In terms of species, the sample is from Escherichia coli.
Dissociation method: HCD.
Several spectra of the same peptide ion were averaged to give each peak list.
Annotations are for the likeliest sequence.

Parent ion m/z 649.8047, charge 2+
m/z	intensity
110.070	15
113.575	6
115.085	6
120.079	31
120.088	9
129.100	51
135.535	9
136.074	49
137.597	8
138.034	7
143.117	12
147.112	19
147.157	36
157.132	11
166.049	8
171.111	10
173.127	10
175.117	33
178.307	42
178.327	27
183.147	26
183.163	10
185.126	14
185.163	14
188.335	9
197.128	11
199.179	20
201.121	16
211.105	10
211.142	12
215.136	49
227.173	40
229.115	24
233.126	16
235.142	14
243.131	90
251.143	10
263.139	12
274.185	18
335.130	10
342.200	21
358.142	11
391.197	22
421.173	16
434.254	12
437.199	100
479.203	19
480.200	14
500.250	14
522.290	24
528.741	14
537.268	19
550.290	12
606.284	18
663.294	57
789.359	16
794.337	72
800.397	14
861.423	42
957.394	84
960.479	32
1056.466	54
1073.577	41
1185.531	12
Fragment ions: 110.07 imm(H) | 136.07 imm(Y) | 175.12 y1 | 215.14 a2 | 243.13 b2 | 342.20 b3 | 358.14 int. GHY | 479.20 y7^2 | 528.74 y8^2 | 606.28 y4 | 663.29 y5 | 794.34 y6 | 957.39 y7 | 1056.47 y8 | 1185.53 y9
Putative peptide: LEVYMGHYMR [0.99]
Mods: none | Molecular formula: C58H87N15O15S2 | Theoretical neutral mass: 1297.5947 Da | Share of listed intensity explained: 38% | Bond coverage: 7 of 9 | Source protein: Glucose-1-phosphatase (agp, P19926)